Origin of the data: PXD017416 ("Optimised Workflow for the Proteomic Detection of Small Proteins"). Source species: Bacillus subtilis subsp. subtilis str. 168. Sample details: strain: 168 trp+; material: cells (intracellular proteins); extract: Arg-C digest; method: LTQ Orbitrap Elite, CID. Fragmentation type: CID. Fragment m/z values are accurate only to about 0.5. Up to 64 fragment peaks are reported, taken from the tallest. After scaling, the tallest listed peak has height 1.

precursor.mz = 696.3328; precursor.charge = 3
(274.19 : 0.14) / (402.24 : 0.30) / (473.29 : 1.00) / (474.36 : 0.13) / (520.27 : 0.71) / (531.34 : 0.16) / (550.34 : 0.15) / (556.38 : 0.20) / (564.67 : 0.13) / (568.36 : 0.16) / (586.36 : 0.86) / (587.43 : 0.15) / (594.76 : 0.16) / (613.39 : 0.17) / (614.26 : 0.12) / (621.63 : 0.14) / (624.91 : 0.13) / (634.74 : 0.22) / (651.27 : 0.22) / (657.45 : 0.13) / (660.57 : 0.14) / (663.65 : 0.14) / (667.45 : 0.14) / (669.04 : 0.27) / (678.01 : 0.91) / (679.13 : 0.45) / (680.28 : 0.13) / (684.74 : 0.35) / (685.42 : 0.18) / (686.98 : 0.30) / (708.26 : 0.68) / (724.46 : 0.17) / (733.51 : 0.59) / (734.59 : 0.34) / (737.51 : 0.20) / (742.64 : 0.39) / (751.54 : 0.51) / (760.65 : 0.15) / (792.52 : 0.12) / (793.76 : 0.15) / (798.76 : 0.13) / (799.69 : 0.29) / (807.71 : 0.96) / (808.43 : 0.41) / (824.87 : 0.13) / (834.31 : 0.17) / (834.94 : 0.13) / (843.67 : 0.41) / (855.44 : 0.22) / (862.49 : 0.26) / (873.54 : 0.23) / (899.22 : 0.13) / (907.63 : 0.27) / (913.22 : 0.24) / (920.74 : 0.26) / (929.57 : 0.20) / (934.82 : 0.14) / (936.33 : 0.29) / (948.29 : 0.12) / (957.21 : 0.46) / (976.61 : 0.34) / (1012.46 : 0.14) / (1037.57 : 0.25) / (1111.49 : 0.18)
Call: FRGYDEDEVNEFLAQVR
How sure: near certain, 99%
Other contenders: none close
Modified residues: none
Molecular formula: C92H135N25O31
Calculated monoisotopic mass: 2085.9756 Da
Error: +0.5 ppm
Backbone bonds with an ion: 10 of 16
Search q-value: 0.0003
Protein: Septum site-determining protein DivIVA (divIVA, P71021)
Cleavage: one end was not made by the enzyme
Peak assignments:
| m/z | ion |
|---|---|
| 274.19 | y2 |
| 402.24 | y3 |
| 473.29 | y4 |
| 474.36 | y4+i |
| 556.38 | b9^2 |
| 568.36 | y5-H2O |
| 586.36 | y5 |
| 587.43 | y5+i |
| 613.39 | b10^2 |
| 660.57 | y11^2 |
| 678.01 | b11^2 |
| 733.51 | y6 |
| 734.59 | y6+i |
| 751.54 | b12^2 |
| 807.71 | b13^2 |
| 843.67 | b14^2 |
| 862.49 | y7 |
| 907.63 | b15^2 |
| 957.21 | b16^2 |
| 976.61 | y8 |
| 1012.46 | b8 |
| 1111.49 | b9 |